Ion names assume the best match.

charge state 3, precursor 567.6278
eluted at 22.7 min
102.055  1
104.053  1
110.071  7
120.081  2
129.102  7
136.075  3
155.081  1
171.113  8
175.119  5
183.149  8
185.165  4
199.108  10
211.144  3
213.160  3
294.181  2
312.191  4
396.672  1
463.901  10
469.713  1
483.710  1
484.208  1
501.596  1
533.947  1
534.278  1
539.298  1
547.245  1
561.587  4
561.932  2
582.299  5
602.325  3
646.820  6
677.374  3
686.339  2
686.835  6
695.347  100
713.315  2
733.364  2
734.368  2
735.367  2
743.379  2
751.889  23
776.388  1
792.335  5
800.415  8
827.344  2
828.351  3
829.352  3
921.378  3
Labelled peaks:
175.119 → y1
677.374 → y6
582.299 → y10^2
646.820 → y11^2
695.347 → y12^2
463.901 → y12^3
751.889 → y13^2
501.596 → y13^3
800.415 → y14^2
533.947 → y14^3
199.108 → b2
312.191 → b3
686.339 → y12-H2O^2
686.835 → y12-NH3^2
743.379 → y13-NH3^2
294.181 → b3-H2O
735.367 → b7-H2O
171.113 → a2
183.149 → internal PL-CO
211.144 → internal PL
102.055 → imm. E
120.081 → imm. F
534.278 → y14^3+i
Rank 1: TPLPENTRDNALGFR
Confidence: 0.99
Elemental formula: C73H117N23O24
Calculated monoisotopic mass: 1699.8642 Da
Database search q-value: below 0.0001
Protein: Serine/threonine protein kinase (Amuc_0078, B2ULD4)
Protein positions: 844-858
Neutral mass: 1699.862 Da
Stretches of unproven order: N6-D9, N10-F14

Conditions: In terms of species, the sample is from Akkermansia muciniphila ATCC BAA-835. The enzyme used for digestion was trypsin. Fragmentation: HCD; instrument: Orbitrap Exploris 480.